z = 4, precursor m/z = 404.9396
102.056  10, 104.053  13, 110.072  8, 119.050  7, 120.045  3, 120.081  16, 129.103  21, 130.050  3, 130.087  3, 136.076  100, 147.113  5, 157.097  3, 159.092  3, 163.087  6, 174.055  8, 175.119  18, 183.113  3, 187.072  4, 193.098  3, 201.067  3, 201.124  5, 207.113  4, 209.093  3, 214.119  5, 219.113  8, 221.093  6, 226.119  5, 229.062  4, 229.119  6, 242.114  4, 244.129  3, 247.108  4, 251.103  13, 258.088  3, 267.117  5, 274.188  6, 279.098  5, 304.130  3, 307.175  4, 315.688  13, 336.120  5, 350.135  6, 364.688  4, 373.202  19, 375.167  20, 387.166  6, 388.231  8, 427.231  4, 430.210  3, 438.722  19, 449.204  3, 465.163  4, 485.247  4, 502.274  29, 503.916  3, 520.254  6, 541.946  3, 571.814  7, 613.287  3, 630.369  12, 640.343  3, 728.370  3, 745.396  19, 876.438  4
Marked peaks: y1 +R at 175.119, y2 +V at 274.188, y3 +N at 388.231, y4 +N at 502.274, y5 +K at 630.369, y5++ at 315.688, y6 +D at 745.396, y6++ at 373.202, y7 +M at 876.438, y7++ at 438.722, y8++ +Y at 520.254, y10++ +GE at 613.287, b2 +ID at 229.119, b4 +YG at 449.204, y4-NH3 at 485.247, y5-NH3++ at 307.175, y6-NH3 at 728.370, y6-NH3++ at 364.688, y7-NH3++ at 430.210, a2 at 201.124, int. GE at 187.072, int. YG-CO at 193.098, int. NV at 214.119, int. YG at 221.093, int. DK at 244.129, int. DY-CO at 251.103, int. DY at 279.098, int. DYG at 336.120, int. YGE at 350.135, int. DYGE at 465.163, imm E at 102.056, imm M at 104.053, imm Y at 136.076
Proposed sequence: IDYGEYMDKNNVR (99%)
Modified residues: none; Formula: C69H105N19O24S; Calculated mass: 1615.7301 Da; Bond coverage: 11 of 12; From protein: Single-stranded DNA-binding protein, mitochondrial (SSBP1, Q04837); Residues: 114-126; Species: Homo sapiens; Observed mass: 1615.729 Da; Order not shown by the fragments: I1-D2

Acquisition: Origin (species): Homo sapiens. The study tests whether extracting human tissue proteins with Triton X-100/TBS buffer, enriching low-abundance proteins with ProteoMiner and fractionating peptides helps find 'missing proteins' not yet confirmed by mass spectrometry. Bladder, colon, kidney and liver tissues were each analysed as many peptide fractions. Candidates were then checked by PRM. Sample conditions: material: bladder tissue; method: LC-MS/MS, Q Exactive HF. Digestion: trypsin. Acquired with HCD fragmentation.